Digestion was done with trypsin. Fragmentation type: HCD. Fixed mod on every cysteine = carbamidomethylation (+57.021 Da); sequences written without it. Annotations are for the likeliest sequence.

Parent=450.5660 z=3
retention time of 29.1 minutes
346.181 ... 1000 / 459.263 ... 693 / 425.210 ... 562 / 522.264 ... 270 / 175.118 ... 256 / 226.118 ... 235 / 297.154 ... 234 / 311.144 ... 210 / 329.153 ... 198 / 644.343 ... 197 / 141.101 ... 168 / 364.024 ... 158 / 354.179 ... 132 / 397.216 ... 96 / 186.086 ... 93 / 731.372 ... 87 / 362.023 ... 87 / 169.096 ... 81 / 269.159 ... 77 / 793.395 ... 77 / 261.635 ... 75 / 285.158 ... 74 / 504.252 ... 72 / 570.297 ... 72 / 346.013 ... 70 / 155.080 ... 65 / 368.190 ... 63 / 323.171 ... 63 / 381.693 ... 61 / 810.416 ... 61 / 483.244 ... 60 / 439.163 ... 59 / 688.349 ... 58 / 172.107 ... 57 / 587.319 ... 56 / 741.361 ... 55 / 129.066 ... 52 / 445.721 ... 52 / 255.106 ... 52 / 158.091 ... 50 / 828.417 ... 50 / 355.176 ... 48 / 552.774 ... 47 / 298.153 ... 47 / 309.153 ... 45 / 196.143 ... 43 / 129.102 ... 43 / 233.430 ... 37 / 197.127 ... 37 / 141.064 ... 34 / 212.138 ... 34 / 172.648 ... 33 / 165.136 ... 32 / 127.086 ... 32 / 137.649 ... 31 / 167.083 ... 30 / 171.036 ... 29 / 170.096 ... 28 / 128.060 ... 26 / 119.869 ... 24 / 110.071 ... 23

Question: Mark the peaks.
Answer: 175.12 y1 +R | 346.18 y3 +GN | 459.26 y4 +I | 587.32 y5 +Q | 644.34 y6 +G | 731.37 y7 +S | 169.10 b2 +AP | 226.12 b3 +G | 297.15 b4 +A | 368.19 b5 +A | 425.21 b6 +G | 522.26 b7 +P | 158.09 y1-17 | 329.15 y3-17 | 570.30 y5-17 | 810.42 y8-18 | 483.24 y10-17^2 | 504.25 b7-18 | 141.10 a2 | 269.16 a4 | 397.22 a6 | 127.09 int(PG-28) | 129.07 int(GA) | 155.08 int(PG) | 186.09 int(GQ) | 323.17 int(AGPP)

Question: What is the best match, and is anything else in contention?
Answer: APGAAGPPSGQIGNR (secure, 99%)

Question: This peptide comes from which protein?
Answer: Protein FAM219B (FAM219B, Q5XKK7), residues 27 to 41.

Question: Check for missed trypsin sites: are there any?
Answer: None present.

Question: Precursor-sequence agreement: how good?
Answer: The mass error is -6.4 ppm, as the calculated m/z is 450.5689.